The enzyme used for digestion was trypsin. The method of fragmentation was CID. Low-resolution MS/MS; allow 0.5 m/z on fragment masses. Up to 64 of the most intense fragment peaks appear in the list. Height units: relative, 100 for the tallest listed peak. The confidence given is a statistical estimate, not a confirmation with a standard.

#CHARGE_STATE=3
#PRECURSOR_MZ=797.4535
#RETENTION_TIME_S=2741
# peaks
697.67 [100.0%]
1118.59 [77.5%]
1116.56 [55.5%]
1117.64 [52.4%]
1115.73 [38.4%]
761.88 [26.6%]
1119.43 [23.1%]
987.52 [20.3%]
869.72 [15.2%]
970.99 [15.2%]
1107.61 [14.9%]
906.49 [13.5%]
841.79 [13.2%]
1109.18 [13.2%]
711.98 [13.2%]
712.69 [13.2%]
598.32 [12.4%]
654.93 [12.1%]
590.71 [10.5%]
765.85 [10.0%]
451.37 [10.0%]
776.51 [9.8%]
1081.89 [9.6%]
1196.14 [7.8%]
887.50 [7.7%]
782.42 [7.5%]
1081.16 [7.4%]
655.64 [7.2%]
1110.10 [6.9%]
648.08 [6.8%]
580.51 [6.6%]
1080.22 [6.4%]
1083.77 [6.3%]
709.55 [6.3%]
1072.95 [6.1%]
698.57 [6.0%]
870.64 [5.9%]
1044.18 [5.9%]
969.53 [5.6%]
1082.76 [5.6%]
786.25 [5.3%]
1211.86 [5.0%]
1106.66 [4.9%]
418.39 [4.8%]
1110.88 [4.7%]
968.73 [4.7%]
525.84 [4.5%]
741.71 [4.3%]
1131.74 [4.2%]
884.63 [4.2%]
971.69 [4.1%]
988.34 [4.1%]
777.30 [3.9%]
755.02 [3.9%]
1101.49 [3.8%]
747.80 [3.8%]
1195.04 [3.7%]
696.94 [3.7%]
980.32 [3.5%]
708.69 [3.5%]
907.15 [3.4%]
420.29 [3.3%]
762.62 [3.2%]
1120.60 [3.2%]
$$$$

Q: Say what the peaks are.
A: 451.37 is y_1 +K[TMTpro], 580.51 is y_2 +E, 709.55 is y_3 +E, 987.52 is y_11++, 418.39 is b_1 +[TMTpro]-I, 590.71 is b_5++, 654.93 is b_6++ +E, 711.98 is b_7++ +N, 761.88 is b_8++ +V, 841.79 is b_9++ +C[Carbamidomethyl], 906.49 is b_10++ +E, 970.99 is b_11++ +E

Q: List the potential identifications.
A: {"[TMTpro]-ISLK[TMTpro]EENVC[Carbamidomethyl]EEK[TMTpro]": 0.99}

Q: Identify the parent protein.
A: Terminal uridylyltransferase 7 (TUT7, Q5VYS8), residues 926 to 937.